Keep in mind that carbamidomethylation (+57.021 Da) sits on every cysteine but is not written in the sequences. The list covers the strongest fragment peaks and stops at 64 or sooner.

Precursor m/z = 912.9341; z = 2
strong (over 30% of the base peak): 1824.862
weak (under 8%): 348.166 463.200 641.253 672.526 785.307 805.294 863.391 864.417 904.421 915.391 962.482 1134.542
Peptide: none found
Neutral mass: 1823.854 Da

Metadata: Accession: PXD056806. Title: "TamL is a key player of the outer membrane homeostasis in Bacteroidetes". The sample was sourced from Flavobacterium johnsoniae. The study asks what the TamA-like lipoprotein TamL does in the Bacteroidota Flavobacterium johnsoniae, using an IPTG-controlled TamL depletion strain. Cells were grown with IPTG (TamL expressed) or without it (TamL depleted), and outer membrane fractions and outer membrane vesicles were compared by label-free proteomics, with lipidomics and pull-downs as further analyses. Sample details: medium: CYE medium. enzyme=trypsin. The peptides were measured on timsTOF Pro.